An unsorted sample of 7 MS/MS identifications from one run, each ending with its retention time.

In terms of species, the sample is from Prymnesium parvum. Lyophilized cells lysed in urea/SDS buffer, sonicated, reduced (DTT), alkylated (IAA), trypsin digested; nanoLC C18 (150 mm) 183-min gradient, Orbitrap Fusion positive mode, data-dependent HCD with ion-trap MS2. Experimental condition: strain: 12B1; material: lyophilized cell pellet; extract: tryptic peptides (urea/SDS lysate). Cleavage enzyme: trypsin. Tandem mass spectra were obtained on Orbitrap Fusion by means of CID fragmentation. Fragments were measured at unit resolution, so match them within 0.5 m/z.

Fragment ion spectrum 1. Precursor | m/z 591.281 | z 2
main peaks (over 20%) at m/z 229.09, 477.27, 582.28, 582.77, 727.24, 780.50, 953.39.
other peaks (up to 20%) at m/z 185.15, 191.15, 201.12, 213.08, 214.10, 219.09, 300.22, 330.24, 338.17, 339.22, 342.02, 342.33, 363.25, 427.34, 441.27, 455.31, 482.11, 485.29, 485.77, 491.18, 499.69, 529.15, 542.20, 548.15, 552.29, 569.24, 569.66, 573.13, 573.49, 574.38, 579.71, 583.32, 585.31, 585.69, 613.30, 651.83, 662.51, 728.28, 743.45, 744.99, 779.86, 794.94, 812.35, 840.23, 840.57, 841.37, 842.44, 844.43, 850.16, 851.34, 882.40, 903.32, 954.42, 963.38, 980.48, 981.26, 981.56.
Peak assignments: 201.12 is a2 | 229.09 is b2 | 338.17 is y2 | 342.33 is b3 | 455.31 is b4 | 477.27 is y7(2+) | 552.29 is b5-NH3 | 569.24 is b5 | 582.28 is prec-H2O(2+) | 613.30 is y4 | 727.24 is y5 | 728.28 is y5+i | 840.23 is y6 | 844.43 is b7 | 953.39 is y7 | 954.42 is y7+i
Interpretation: VEILNC(+57.02)DYR [very strong, 99%]
RT: 64.8 min

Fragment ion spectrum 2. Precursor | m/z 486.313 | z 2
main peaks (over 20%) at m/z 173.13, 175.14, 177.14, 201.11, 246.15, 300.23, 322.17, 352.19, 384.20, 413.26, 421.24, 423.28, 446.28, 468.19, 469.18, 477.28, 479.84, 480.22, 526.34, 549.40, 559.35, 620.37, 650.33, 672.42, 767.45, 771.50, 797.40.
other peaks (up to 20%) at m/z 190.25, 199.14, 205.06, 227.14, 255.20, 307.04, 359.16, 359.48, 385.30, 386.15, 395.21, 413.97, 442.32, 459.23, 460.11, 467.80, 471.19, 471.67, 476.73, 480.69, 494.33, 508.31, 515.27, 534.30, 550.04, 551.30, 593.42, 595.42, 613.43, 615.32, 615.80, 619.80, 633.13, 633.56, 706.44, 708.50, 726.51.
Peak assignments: 173.13 is a2 | 175.14 is y1 | 201.11 is b2 | 246.15 is y2 | 300.23 is b3 | 359.16 is y3 | 395.21 is b4-H2O | 413.26 is b4 | 446.28 is y4 | 477.28 is prec-H2O(2+) | 508.31 is b5-H2O | 526.34 is b5 | 559.35 is y5 | 595.42 is b6-H2O | 613.43 is b6 | 672.42 is y6 | 708.50 is b7-H2O | 726.51 is b7 | 771.50 is y7 | 797.40 is b8
Interpretation: SLVLLSLAR [very strong, 99%]
RT: 93.8 min

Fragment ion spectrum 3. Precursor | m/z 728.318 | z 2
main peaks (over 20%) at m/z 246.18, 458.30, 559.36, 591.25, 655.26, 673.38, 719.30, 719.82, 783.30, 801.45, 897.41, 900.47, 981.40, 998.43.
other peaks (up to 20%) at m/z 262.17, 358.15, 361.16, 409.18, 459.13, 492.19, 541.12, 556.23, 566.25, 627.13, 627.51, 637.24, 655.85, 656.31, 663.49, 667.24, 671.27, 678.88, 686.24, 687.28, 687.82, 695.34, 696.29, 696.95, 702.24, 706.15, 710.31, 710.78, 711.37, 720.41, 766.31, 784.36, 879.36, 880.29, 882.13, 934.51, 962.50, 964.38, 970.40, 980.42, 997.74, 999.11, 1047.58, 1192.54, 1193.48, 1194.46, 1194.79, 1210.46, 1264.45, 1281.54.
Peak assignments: 246.18 is y2 | 262.17 is b3 | 361.16 is y3 | 409.18 is b4 | 458.30 is y4 | 459.13 is y4+i | 556.23 is b5 | 559.36 is y5 | 637.24 is b6-H2O | 655.26 is b6 | 671.27 is y11(2+) | 673.38 is y6 | 719.30 is prec-H2O(2+) | 766.31 is b7-NH3 | 783.30 is b7 | 801.45 is y7 | 879.36 is b8-H2O | 880.29 is b8-NH3 | 897.41 is b8 | 900.47 is y8 | 980.42 is b9-H2O | 981.40 is b9-NH3 | 998.43 is b9 | 1047.58 is y9 | 1192.54 is b11-H2O | 1194.46 is y10 | 1210.46 is b11 | 1264.45 is b12-NH3 | 1281.54 is b12
Interpretation: GGM(+15.99)M(+15.99)FVQNTPDAR [very strong, 99%]
RT: 39.7 min

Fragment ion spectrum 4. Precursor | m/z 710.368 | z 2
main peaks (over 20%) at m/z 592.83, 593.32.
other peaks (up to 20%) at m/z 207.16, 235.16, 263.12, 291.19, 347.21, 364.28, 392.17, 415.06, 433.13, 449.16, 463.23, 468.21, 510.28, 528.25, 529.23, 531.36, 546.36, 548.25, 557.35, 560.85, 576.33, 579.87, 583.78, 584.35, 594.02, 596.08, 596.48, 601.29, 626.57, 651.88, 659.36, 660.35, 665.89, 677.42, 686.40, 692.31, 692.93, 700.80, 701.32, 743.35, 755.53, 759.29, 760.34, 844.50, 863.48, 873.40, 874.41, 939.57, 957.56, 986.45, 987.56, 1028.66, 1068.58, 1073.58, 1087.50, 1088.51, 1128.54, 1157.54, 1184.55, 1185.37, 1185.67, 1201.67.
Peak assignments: 235.16 is a2 | 347.21 is y3 | 392.17 is b3 | 463.23 is b4 | 548.25 is a5 | 557.35 is y5 | 576.33 is b5 | 659.36 is b6-H2O | 665.89 is b12(2+) | 677.42 is b6 | 701.32 is prec-H2O(2+) | 743.35 is y7 | 844.50 is y8 | 863.48 is b8 | 957.56 is y9 | 1028.66 is y10 | 1073.58 is b10 | 1157.54 is y11 | 1184.55 is b11-NH3 | 1185.37 is b11-NH3+i | 1201.67 is b11
Interpretation: VYEAITGEPLKEA [very strong, 99%]
RT: 69.8 min

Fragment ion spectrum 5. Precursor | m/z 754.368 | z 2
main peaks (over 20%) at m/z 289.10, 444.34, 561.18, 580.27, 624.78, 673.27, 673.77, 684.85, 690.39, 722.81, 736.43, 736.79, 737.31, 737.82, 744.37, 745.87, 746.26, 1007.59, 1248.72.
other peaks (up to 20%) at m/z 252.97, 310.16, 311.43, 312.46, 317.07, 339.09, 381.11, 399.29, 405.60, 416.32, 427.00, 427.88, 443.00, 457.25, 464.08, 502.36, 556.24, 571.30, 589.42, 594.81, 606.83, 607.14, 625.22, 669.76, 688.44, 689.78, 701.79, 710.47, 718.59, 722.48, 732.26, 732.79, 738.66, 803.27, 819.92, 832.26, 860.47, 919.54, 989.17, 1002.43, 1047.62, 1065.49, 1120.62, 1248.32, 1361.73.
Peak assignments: 289.10 is a3 | 317.07 is b3 | 502.36 is y4 | 589.42 is y5 | 832.26 is b8 | 919.54 is b9 | 1007.59 is y9 | 1120.62 is y10 | 1248.72 is y12 | 1361.73 is b13
Interpretation: VC(+57.02)GAIGNC(+57.02)SSLNKK [very strong, 99%]
RT: 27.2 min

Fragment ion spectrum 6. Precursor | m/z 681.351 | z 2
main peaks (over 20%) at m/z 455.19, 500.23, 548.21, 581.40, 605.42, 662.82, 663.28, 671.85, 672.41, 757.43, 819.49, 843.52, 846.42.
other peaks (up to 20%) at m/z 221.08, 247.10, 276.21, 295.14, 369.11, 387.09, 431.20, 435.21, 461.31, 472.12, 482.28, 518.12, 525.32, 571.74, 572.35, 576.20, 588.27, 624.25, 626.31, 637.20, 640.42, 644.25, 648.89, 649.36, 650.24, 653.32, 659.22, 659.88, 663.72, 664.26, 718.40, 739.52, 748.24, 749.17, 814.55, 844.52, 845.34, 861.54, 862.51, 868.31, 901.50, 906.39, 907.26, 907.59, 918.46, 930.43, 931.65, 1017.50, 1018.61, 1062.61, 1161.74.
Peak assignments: 276.21 is y2 | 369.11 is b4-H2O | 387.09 is b4 or y3-NH3 | 461.31 is y4 | 548.21 is y5 | 581.40 is y11(2+) | 588.27 is y6-NH3 | 605.42 is y6 | 626.31 is b6-H2O | 644.25 is b6 | 672.41 is prec-H2O(2+) | 718.40 is y7 | 739.52 is b7-H2O | 757.43 is b7 | 814.55 is b8 | 846.42 is y8 | 901.50 is b9 | 1062.61 is y10 | 1161.74 is y11
Interpretation: SIVSEQLGSGQTR [very strong, 99%]
RT: 50.6 min

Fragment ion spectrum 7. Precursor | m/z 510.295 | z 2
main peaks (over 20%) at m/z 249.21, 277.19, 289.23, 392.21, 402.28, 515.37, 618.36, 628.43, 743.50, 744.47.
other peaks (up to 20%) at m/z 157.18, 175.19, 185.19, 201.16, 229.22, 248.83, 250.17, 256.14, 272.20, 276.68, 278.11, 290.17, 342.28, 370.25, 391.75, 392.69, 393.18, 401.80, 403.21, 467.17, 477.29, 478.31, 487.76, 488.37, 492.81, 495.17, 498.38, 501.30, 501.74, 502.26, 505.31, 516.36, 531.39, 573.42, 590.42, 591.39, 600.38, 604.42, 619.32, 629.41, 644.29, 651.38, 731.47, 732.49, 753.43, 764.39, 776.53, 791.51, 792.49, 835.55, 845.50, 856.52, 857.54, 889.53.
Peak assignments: 175.19 is y1 | 249.21 is a2 | 272.20 is y2-NH3 | 277.19 is b2 | 289.23 is y2 | 392.21 is b3 | 402.28 is y3 | 403.21 is y3+i | 477.29 is a4 | 498.38 is y4-NH3 | 501.30 is prec-H2O(2+) | 505.31 is b4 | 515.37 is y4 | 516.36 is y4+i | 590.42 is a5 | 600.38 is b5-H2O | 618.36 is b5 | 619.32 is b5+i | 628.43 is y5 | 629.41 is y5+i | 731.47 is b6 | 732.49 is b6+i | 743.50 is y6 | 744.47 is y6+i | 856.52 is y7 | 857.54 is y7+i
Interpretation: YLDLILNR [very strong, 99%]
RT: 87.7 min